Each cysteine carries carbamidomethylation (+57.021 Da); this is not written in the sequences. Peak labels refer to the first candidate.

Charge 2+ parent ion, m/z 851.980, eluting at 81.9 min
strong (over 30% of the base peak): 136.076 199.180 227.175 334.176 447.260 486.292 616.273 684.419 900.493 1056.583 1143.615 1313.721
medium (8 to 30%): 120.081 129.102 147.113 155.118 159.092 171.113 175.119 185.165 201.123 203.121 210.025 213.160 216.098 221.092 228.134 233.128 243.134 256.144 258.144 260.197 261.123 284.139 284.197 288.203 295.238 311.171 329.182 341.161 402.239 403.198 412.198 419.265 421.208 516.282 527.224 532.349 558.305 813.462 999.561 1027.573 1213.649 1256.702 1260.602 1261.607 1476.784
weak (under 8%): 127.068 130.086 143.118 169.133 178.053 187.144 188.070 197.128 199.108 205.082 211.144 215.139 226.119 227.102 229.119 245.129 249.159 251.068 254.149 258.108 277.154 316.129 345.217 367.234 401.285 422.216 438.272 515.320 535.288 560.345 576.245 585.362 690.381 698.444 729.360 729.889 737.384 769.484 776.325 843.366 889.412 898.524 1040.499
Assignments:
1143.615	y10
900.493	y7
1056.583	y9
684.419	y5
227.175	b2
199.180	a2
136.076	imm(Y)
334.176	internal LYG
1313.721	y12
447.260	b4
175.119	y1
1476.784	y13
419.265	a4
159.092	imm(W)
284.139	internal PW
813.462	y6
999.561	y8
221.092	internal YG
1256.702	y11
201.123	internal LS
288.203	y2
421.208	internal YGLS
532.349	a5
171.113	internal GL
258.144	internal GLS
256.144	internal PW-CO
277.154	internal LY
249.159	internal LY-CO
143.118	internal GL-CO
401.285	y3
227.102	internal EP
199.108	internal EP-CO
729.889	y13-H2O²⁺
560.345	b5
Ranked matches:
  ILYGLSGVSEPWIIR | secure
Mods: none
Calculated monoisotopic mass: 1701.9454 Da
Bond coverage: 12 of 14
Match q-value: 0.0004
Organism: Porites lobata
Residues the ladder does not order: P11-W12

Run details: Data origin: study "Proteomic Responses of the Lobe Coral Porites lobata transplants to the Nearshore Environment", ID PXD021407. The sample was taken from Porites lobata. Sample details: material: coral fragment; extract: host S9 post-mitochondrial protein fraction, tryptic digest. Digestion protease: trypsin. The mass spectrometer used was Q Exactive, with HCD as the fragmentation method.